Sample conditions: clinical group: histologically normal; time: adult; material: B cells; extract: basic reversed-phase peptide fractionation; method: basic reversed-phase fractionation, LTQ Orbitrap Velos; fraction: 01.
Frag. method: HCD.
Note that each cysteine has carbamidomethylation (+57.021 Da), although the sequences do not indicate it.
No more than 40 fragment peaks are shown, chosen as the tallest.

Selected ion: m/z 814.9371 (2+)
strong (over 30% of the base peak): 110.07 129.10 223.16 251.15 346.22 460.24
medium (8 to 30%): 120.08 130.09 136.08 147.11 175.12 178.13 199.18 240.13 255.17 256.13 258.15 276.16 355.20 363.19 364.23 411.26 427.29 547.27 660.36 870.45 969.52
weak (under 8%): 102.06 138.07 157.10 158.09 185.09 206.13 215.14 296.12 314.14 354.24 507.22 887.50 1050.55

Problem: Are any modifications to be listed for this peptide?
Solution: No, none to report.

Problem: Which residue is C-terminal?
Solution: K, lysine.

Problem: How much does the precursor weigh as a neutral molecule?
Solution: By the relation M = (m/z − 1.00728) × 2, M is 1627.860 Da.

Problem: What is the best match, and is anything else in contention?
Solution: HLITNYGAVLSPSEK
Conf.: high
Next best: nothing close

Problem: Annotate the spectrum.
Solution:
ion	m/z
imm. E	102.06
imm. H	110.07
y1-H2O	129.10
y1-NH3	130.09
imm. Y	136.08
y1	147.11
int(SP-CO)	157.10
int(SP)	185.09
int(IT)	215.14
a2	223.16
b2	251.15
y2-H2O	258.15
y2	276.16
int(PSE-H2O)	296.12
int(PSE)	314.14
b3-H2O	346.22
y3	363.19
b3	364.23
y4	460.24
y5	547.27
y6	660.36
b8	870.45
b9	969.52
y10	1050.55

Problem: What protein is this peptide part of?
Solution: Interleukin-1 receptor-associated kinase 3 (IRAK3, Q9Y616), residues 100 to 114.

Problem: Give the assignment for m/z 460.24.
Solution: Assignment for m/z 460.24: y4, i.e. the last 4 residues (PSEK), charge 1+.